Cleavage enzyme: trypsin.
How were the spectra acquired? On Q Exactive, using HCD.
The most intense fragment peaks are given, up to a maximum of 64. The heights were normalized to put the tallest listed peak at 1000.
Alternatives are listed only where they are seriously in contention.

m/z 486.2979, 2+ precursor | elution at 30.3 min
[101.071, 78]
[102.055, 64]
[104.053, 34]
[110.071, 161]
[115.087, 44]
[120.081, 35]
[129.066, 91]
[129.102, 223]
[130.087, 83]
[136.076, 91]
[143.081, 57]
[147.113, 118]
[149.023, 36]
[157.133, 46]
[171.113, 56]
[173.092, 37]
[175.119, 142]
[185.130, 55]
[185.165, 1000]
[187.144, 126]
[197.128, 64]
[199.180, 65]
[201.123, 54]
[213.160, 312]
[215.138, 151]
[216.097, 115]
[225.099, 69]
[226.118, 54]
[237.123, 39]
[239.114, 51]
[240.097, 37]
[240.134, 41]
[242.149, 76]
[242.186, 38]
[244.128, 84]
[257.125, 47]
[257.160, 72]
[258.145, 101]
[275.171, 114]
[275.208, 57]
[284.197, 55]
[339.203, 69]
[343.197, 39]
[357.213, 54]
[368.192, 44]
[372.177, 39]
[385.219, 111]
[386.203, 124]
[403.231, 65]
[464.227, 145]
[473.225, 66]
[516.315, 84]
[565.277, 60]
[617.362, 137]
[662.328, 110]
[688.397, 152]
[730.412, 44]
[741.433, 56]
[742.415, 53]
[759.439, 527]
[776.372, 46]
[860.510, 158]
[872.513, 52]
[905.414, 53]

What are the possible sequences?
VIAATLQQK (0.99)

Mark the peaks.
- 101.07: imm Q
- 115.09: internal-AA-CO
- 129.10: y1-H2O+
- 130.09: y1-NH3+
- 143.08: internal-AA
- 147.11: y1+
- 157.13: internal-IA-CO
- 173.09: internal-AT
- 185.13: internal-IA
- 185.17: a2+
- 187.14: internal-TL-CO
- 197.13: internal-TL-H2O
- 213.16: b2+
- 215.14: internal-TL
- 226.12: internal-AAT-H2O
- 242.15: internal-LQ
- 244.13: internal-AAT
- 257.13: internal-QQ
- 257.16: y2-H2O+
- 258.15: y2-NH3+
- 275.17: y2+
- 284.20: b3+
- 343.20: internal-TLQ
- 357.21: internal-IAAT
- 385.22: y3-H2O+
- 386.20: y3-NH3+
- 403.23: y3+
- 516.32: y4+
- 617.36: y5+
- 688.40: y6+
- 742.42: y7-NH3+
- 759.44: y7+
- 872.51: y8+

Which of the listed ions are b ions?
b2 and b3.

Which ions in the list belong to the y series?
y1, y2, y3, y4, y5, y6, y7 and y8.